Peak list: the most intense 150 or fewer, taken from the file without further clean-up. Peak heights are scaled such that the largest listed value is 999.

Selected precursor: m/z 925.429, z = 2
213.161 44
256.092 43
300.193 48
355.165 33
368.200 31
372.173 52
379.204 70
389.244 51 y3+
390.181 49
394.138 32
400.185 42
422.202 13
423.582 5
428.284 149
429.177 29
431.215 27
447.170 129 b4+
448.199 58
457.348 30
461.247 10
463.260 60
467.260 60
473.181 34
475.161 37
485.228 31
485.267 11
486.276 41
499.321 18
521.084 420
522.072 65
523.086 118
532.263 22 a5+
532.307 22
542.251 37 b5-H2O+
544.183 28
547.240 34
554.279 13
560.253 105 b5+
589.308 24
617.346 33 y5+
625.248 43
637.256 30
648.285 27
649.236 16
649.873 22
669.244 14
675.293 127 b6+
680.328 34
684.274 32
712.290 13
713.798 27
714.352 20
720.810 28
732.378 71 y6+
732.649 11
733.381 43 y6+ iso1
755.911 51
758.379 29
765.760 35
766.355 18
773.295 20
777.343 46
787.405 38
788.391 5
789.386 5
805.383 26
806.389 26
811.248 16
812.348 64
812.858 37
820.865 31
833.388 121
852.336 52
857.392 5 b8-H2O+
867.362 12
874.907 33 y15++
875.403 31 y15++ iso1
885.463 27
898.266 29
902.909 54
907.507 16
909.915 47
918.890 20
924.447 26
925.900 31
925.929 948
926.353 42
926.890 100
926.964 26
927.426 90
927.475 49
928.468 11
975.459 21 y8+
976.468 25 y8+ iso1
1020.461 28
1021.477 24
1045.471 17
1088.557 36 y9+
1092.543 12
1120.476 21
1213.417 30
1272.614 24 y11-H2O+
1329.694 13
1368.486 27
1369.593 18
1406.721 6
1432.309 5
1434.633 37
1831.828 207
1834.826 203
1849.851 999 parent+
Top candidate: TSEEIDSLNEDVEEIK
P(correct): 0.90
Modified residues: none
Calculated monoisotopic mass: 1848.8476 Da
Share of listed intensity explained: 27%
Backbone bonds with an ion: 9 of 15

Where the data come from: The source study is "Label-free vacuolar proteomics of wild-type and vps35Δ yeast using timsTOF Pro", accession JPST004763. Sample source (organism): Saccharomyces cerevisiae. The digestion used trypsin. Spectra from timsTOF Pro.